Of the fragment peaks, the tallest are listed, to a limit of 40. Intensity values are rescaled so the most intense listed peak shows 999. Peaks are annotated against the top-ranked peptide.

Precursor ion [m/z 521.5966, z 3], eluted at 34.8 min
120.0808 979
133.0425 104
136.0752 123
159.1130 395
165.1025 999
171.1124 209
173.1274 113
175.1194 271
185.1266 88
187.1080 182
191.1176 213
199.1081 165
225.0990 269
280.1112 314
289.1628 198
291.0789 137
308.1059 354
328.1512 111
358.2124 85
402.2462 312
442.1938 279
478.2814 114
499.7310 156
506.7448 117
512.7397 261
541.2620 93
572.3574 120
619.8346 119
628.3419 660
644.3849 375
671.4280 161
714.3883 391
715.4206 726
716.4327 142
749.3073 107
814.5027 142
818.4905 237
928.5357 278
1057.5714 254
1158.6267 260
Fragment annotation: 175.1194 y1 | 289.1628 y2 | 402.2462 y3 | 644.3849 y4 | 715.4206 y5 | 358.2124 y5++ | 928.5357 y7 | 1057.5714 y8 | 1158.6267 y9 | 628.3419 y10++ | 308.1059 b2 | 619.8346 y10-NH3++ | 280.1112 a2 | 171.1124 internal VA | 199.1081 internal PT | 328.1512 internal PTE | 442.1938 internal PTEN | 541.2620 internal PTENV | 120.0808 immonium F | 133.0425 immonium C(cam) | 716.4327 y5 iso1
Likeliest peptide: FC[+57.0215]PTENVAK[+114.0429]INR
Confidence: 99%
Modifications: carbamidomethylation on C2 and a diglycine remnant of ubiquitin on K9
Monoisotopic mass: 1561.7671 Da
Error: +0.5 ppm
Intensity explained: 59%
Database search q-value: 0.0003
Order not shown by the fragments: F1-C2, N6-V7

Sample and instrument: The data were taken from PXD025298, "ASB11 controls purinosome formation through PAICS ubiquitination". Sample from Homo sapiens. The sample: material: kidney cells; treatment: proteasome inhibitor MG132; dose: 1 mM; time: 16 hours; medium: SILAC DMEM with 10% dialyzed fetal bovine serum; extract: K-ε-GG ubiquitin remnant peptide enrichment; method: SILAC (heavy Arg10/Lys6 vs light), Orbitrap Elite; silac mix: ASB11 overexpression (heavy) vs empty vector (light). Proteins were cut into peptides with trypsin. Fragment ions were generated by HCD.